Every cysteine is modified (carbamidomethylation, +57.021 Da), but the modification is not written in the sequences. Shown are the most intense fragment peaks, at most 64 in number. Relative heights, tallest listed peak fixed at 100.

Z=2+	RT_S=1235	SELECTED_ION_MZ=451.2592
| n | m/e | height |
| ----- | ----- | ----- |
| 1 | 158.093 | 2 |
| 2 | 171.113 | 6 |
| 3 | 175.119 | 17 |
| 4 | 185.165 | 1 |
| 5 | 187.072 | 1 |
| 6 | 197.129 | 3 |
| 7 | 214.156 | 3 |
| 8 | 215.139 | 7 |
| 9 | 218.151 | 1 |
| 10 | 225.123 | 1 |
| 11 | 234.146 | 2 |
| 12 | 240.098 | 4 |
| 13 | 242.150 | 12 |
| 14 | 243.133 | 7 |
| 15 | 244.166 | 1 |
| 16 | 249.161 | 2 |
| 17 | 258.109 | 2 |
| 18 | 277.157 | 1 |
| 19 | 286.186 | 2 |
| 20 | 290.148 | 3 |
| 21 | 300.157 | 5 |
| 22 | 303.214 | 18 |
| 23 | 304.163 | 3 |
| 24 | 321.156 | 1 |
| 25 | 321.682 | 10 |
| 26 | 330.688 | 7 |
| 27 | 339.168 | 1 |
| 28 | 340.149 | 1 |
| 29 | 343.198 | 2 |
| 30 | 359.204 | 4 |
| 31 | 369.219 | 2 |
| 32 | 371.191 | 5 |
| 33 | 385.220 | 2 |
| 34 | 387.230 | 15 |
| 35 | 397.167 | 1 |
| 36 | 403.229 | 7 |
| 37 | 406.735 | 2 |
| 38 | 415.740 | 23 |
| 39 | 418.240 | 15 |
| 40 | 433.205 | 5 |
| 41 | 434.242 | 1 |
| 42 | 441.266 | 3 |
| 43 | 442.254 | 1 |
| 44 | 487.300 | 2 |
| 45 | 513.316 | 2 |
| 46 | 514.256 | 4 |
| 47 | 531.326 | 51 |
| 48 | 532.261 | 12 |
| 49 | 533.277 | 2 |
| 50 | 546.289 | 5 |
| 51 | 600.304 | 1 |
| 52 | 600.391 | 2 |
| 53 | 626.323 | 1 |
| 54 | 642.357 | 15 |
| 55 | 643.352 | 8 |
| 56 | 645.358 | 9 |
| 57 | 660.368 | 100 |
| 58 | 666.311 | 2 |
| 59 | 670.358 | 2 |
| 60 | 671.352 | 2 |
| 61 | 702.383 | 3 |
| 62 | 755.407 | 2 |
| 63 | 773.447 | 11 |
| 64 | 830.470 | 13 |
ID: AGIELDRK [near certain]
Mods: none; Formula: C38H68N12O13; Monoisotopic mass: 900.5029 Da; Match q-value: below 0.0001; Protein: Large ribosomal subunit protein bL20 (rplT, O67086); Residues: 84-91; Organism: Aquifex aeolicus; Precursor neutral mass: 900.504 Da
Annotated peaks: y5 660.368 | y4 531.326 | y7^2 415.740 | y2 303.214 | y5-18 642.357 | y3 418.240 | y6^2 387.230 | y7 830.470 | b3 242.150 | y6 773.447 | y5-18^2 321.682 | internal IE 243.133 | y5^2 330.688 | internal IE-28 215.139 | internal GI 171.113 | b4 371.191 | internal GIE 300.157 | a3 214.156 | y4-18 513.316 | a4 343.198 | y7-18^2 406.735 | b7 755.407 | y2-17 286.186 | internal LDR 385.220 | p-18^2 442.254 | internal IE-18 225.123

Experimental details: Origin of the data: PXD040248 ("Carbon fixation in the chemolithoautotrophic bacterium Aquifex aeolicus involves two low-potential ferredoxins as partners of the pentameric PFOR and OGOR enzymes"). The sample comes from Aquifex aeolicus. Shotgun proteomic profiling of the chemolithoautotrophic hyperthermophile Aquifex aeolicus grown on hydrogen, thiosulfate and CO2, to check which carbon fixation enzymes (reverse TCA cycle, putative Wood-Ljungdahl-like pathway) are produced. These two runs are duplicate total-protein extracts prepared with the S-Trap method; there is no experimental contrast. Conditions of this sample: strain: VF5; material: cells; medium: SME mineral medium with thiosulfate under H2/CO2; time: late exponential phase; extract: total protein extract (5% SDS), S-Trap digestion. The sample was digested using trypsin. Acquired on Q Exactive with HCD.